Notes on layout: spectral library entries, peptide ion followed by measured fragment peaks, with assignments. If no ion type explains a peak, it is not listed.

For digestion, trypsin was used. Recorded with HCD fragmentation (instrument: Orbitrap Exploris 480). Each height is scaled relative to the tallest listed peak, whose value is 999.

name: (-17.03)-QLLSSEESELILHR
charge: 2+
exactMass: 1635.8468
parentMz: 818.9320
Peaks
101.071 : 142 = imm(Q)
102.055 : 184 = imm(E)
173.128 : 325 = internal LS-CO
175.119 : 461 = y1
197.128 : 137 = a2
201.123 : 449 = internal LS
217.081 : 171 = internal SE
312.178 : 512 = y2
338.207 : 494 = b3
425.260 : 999 = y3
494.258 : 156 = b5-H2O
538.349 : 336 = y4
606.811 : 174 = y10++
623.299 : 157 = b6-H2O
641.319 : 149 = b6
650.330 : 518 = y11++
651.429 : 179 = y5
706.870 : 168 = y12++
707.370 : 218 = y12++ isotope
770.351 : 241 = b7
780.472 : 238 = y6
809.925 : 246 = precursor-H2O++
810.423 : 297 = precursor-NH3++
867.501 : 639 = y7
968.428 : 179 = b9-H2O
996.545 : 714 = y8
1125.587 : 471 = y9
1212.624 : 446 = y10
1299.652 : 308 = y11
END
Confidence: 99%

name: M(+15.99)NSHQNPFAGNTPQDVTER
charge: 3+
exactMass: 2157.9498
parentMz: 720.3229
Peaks
120.081 : 117 = imm(F)
175.119 : 165 = y1
273.120 : 93 = internal GNT
364.643 : 190 = b6++
405.210 : 93 = y3
413.168 : 168 = b7++
422.711 : 434 = y7++
486.702 : 109 = b8++
504.277 : 92 = y4
522.224 : 106 = b9++
619.306 : 126 = y5
658.279 : 143 = b12++
728.277 : 467 = b6
747.363 : 123 = y6
844.415 : 999 = y7
945.464 : 109 = y8
972.400 : 104 = b8
1043.433 : 119 = b9
1059.497 : 72 = y9
1098.516 : 76 = y10-H2O
1099.512 : 129 = y10-NH3
1100.467 : 114 = b10
1116.532 : 229 = y10
1170.539 : 104 = y11-NH3
1187.568 : 197 = y11
END
Confidence: 99%

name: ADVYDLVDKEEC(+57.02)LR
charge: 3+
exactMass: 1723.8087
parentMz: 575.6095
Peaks
102.055 : 153 = imm(E)
136.076 : 533 = imm(Y)
159.075 : 351 = a2
175.119 : 299 = y1
187.071 : 428 = b2
286.139 : 145 = b3
378.165 : 171 = internal DVY
392.182 : 189 = internal YDL
475.227 : 158 = y7++
524.758 : 241 = y8++
577.274 : 290 = y4
581.300 : 386 = y9++
638.814 : 601 = y10++
706.317 : 315 = y5
720.345 : 999 = y11++
769.880 : 492 = y12++
827.394 : 247 = y13++
834.413 : 296 = y6
949.441 : 653 = y7
1048.508 : 282 = y8
END
Confidence: 99%

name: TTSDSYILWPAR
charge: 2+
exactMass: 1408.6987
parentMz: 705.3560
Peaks
136.075 : 304 = imm(Y)
169.097 : 94 = internal PA
175.108 : 446 = a2
175.122 : 148 = y1
185.092 : 222 = b2-H2O
203.102 : 473 = b2
272.123 : 136 = b3-H2O
326.183 : 94 = y3-NH3
343.209 : 999 = y3
529.288 : 863 = y4
642.374 : 901 = y5
696.356 : 87 = precursor-H2O++
755.458 : 774 = y6
918.521 : 403 = y7
1005.551 : 393 = y8
1120.574 : 310 = y9
1207.610 : 993 = y10
END
Confidence: 99%

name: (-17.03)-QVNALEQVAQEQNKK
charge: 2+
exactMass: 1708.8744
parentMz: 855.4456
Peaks
101.071 : 48 = imm(Q)
129.102 : 152 = y1-H2O
130.086 : 56 = y1-NH3
147.113 : 161 = y1
243.135 : 40 = internal LE
275.207 : 55 = y2
325.150 : 515 = b3
368.193 : 134 = a4
371.194 : 47 = internal LEQ
389.248 : 85 = y3
396.188 : 999 = b4
464.253 : 49 = y8-NH3++
481.278 : 57 = a5
509.272 : 418 = b5
517.314 : 70 = y4
601.312 : 82 = y10++
638.311 : 213 = b6
646.354 : 121 = y5
657.856 : 91 = y11++
693.376 : 63 = y12++
750.391 : 62 = y13++
757.387 : 55 = y6-NH3
766.376 : 70 = b7
774.411 : 152 = y6
828.429 : 63 = y7-NH3
845.446 : 546 = y7
846.931 : 216 = precursor-NH3++
847.436 : 252 = b8-H2O
865.442 : 139 = b8
944.516 : 281 = y8
1055.552 : 141 = y9-NH3
1072.576 : 266 = y9
1183.615 : 50 = y10-H2O
1201.618 : 381 = y10
1314.698 : 105 = y11
END
Confidence: 99%